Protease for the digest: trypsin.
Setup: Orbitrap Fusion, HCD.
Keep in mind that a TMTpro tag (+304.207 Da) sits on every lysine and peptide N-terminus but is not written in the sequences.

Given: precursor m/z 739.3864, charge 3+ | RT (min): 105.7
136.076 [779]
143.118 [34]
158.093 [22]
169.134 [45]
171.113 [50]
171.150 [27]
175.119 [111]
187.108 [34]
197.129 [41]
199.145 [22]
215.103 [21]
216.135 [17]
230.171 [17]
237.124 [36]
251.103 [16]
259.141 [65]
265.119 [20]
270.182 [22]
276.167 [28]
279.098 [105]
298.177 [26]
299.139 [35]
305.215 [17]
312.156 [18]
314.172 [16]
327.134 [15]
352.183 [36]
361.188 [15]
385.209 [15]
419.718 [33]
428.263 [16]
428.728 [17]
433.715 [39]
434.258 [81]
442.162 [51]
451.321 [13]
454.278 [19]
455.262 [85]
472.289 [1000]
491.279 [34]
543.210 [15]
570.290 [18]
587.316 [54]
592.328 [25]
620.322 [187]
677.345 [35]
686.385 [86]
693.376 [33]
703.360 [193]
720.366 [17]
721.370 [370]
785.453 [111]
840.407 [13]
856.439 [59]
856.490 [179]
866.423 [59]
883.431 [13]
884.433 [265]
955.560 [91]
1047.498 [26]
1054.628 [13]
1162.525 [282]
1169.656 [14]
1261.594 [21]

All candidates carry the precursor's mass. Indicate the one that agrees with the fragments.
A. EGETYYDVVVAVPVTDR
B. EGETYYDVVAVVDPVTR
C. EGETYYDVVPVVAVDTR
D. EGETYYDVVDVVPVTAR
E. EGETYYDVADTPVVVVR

EGETYYDVVAVVDPVTR, choice B.

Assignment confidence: near certain
Ion assignments:
y1 +R 175.119
y2 +T 276.167
y4 +PV 472.289
y5 +D 587.316
y6 +V 686.385
y7 +V 785.453
y8 +A 856.490
y9 +V 955.560
y10 +V 1054.628
y11 +D 1169.656
b1 +E 434.258
b2 +G 491.279
b3 +E 620.322
b4 +T 721.370
b5 +Y 884.433
b6 +Y 1047.498
b7 +D 1162.525
b8 +V 1261.594
y1-NH3 158.093
y2-NH3 259.141
y4-H2O 454.278
y4-NH3 455.262
y5-NH3 570.290
y16-NH3^2 883.431
b4-H2O 703.360
b5-H2O 866.423
a3 592.328
a4 693.376
a5 856.439
VA-CO internal 143.118
PV-CO internal 169.134
VA internal 171.113
VV-CO internal 171.150
DV-CO internal 187.108
PV internal 197.129
VV internal 199.145
DV internal 215.103
TY-CO internal 237.124
YD-CO internal 251.103
TY internal 265.119
VVA internal 270.182
YD internal 279.098
PVT internal 298.177
YY-CO internal 299.139
VDP internal 312.156
DVV internal 314.172
YY internal 327.134
DVVA internal 385.209
YYD internal 442.162
TYYD internal 543.210
immonium Y 136.076
cleaved tag 305.215